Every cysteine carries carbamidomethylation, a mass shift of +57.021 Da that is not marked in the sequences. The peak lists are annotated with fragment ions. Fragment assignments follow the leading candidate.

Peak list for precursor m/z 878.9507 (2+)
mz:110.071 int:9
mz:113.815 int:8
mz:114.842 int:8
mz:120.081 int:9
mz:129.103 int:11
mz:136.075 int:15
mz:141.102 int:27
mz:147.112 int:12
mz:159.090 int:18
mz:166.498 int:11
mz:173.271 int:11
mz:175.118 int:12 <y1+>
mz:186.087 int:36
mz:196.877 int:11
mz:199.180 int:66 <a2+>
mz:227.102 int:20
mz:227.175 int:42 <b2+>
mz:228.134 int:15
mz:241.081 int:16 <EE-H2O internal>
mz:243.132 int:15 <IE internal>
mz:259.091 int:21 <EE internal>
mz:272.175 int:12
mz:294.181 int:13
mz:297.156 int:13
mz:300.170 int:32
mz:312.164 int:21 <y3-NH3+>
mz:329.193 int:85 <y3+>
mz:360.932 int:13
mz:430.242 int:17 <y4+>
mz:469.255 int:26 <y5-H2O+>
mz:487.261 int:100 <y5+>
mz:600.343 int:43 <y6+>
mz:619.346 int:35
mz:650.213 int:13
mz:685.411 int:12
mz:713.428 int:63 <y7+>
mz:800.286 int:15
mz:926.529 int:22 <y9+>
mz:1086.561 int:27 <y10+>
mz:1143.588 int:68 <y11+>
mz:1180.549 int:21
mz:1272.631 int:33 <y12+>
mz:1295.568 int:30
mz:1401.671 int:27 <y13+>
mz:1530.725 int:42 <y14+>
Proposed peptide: IIEEEGCNVLIGTPGR - 0.99
Modified residues: only the fixed ones; Calculated monoisotopic mass: 1755.8825 Da; Precursor mass error: +2.5 ppm; Residues whose order the peaks leave open: N8-V9, P14-G15

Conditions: This sample is of Arabidopsis thaliana origin. Experimental condition: genotype: PRR9:PRR9-GFP transgenic; material: seedlings; treatment: blue light 40 µmol m-2 s-1; time: 5 h blue light from ZT0 (ZT5); medium: MS medium with 3% sucrose; extract: GFP-Trap immunoprecipitation of PRR9-GFP, on-bead trypsin digest. Proteolytic enzyme: trypsin. Acquisition details: instrument Orbitrap Fusion Lumos, fragmentation HCD.